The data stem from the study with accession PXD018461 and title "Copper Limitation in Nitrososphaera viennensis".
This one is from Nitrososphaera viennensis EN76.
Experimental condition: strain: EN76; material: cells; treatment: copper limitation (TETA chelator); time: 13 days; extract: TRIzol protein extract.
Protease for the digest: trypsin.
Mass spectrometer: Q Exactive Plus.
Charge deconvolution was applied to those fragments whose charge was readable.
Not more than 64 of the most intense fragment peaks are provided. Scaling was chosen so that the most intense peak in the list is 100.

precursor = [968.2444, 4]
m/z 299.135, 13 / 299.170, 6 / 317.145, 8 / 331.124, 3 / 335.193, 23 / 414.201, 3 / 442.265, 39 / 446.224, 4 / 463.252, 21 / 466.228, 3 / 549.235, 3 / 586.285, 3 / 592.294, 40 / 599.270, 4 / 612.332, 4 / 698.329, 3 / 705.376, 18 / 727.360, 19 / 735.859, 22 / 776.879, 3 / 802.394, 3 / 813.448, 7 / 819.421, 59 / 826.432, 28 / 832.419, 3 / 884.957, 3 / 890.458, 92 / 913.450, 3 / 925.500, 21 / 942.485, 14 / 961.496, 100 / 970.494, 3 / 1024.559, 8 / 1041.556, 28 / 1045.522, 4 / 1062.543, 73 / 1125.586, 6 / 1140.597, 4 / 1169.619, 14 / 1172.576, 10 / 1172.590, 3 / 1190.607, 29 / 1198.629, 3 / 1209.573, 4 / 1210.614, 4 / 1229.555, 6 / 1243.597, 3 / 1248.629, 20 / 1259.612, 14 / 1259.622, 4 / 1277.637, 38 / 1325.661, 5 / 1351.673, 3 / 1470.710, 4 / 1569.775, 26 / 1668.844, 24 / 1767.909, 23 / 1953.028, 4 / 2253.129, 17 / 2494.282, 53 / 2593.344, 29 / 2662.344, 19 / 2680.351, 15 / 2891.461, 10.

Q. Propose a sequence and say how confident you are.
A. IQGDATKVEVQGEDVVVKGPSLEDVSQTAANIEQSTK
Estimated confidence: 99%

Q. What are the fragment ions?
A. 299.14 internal SQT-H2O | 299.17 b3 | 317.15 internal SQT | 335.19 y3 | 414.20 b4 | 446.22 y4-NH3 | 463.25 y4 | 586.29 b6 | 592.29 y5 | 705.38 y6 | 735.86 b14(2+) | 776.88 b15-NH3(2+) | 802.39 y7-NH3 | 813.45 b8 | 819.42 y7 | 890.46 y8 | 942.49 b9 | 961.50 y9 | 970.49 b28(3+) | 1041.56 b10 | 1045.52 y10-NH3 | 1062.54 y10 | 1169.62 b11 | 1172.59 y11-H2O | 1190.61 y11 | 1259.62 y12-H2O | 1277.64 y12 | 1470.71 b14 | 1569.78 b15 | 1668.84 b16 | 1767.91 b17 | 1953.03 b19 | 2494.28 b24 | 2593.34 b25 | 2662.34 b26-H2O | 2680.35 b26 | 2891.46 b28-H2O

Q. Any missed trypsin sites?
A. Total missed: 2 (after K7 and K18).

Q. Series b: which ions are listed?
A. b3, b4, b6, b8, b9, b10, b11, b14, b15, b16, b17, b19, b24, b25, b26 and b28.